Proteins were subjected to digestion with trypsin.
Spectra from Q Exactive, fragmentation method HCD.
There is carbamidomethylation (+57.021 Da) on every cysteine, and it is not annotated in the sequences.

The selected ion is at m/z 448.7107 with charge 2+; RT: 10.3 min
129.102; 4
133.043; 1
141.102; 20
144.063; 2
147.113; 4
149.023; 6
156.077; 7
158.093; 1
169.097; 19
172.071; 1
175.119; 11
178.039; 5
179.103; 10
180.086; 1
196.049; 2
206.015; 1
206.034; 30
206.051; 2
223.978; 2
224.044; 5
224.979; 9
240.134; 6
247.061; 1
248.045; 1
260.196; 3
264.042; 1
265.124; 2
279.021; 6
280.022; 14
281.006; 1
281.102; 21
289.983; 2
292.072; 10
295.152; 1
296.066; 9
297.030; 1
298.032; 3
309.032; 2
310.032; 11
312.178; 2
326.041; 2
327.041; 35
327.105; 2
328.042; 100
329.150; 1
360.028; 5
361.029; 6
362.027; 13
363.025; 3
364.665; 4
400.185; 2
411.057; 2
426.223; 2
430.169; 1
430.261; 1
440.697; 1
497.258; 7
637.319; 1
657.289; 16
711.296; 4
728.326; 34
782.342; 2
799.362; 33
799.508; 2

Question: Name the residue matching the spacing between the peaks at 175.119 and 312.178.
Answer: A gap of 137.059 fits histidine (H), residue mass 137.059.

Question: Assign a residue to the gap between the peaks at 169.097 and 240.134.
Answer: Difference 71.037, in line with alanine (A) (residue mass 71.037).

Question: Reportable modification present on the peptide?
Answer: No reportable modification.

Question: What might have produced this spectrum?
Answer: PAACANHR - very strong, 99%

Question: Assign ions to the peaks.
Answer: 175.119: y1 | 312.178: y2 | 426.223: y3 | 497.258: y4 | 657.289: y5 | 329.150: y5(2+) | 728.326: y6 | 364.665: y6(2+) | 799.362: y7 | 400.185: y7(2+) | 169.097: b2 | 240.134: b3 | 158.093: y1-NH3 | 295.152: y2-NH3 | 711.296: y6-NH3 | 782.342: y7-NH3 | 141.102: a2 | 133.043: immonium C(cam)